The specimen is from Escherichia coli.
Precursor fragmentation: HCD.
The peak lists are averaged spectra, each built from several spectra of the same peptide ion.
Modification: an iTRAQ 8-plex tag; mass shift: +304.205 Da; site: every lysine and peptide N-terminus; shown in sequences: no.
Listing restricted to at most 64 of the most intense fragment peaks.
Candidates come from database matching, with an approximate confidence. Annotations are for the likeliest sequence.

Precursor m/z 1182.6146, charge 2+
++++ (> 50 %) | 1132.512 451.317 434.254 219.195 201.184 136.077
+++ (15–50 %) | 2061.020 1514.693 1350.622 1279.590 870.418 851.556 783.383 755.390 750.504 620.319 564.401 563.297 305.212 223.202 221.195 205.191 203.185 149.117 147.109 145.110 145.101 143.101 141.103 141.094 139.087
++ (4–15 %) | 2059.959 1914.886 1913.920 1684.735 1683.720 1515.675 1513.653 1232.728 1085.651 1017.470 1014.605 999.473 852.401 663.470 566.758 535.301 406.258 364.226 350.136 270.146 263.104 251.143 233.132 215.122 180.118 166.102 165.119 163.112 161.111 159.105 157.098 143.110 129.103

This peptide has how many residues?
It has 15 residues.

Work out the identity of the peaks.
136.08  Imm-Y
263.10  internal FD
305.21  whole tag
350.14  internal EGY
406.26  a1
434.25  b1
451.32  y1
535.30  a2
563.30  b2
564.40  y2
620.32  b3
663.47  y3
750.50  y4
755.39  a4
783.38  b4
851.56  y5
852.40  b5-H2O
870.42  b5
999.47  b6-H2O
1014.61  y6
1017.47  b6
1085.65  y7
1132.51  b7
1232.73  y8
1279.59  b8
1350.62  b9
1913.92  b14

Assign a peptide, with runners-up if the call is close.
EEGYSFDFAYTSVLK (prob. 0.99)

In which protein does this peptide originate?
2,3-bisphosphoglycerate-dependent phosphoglycerate mutase (gpmA, P62707), residues 47 to 61.

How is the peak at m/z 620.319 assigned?
m/z 620.319 = b3; the first 3 residues (EEG), charge 1+.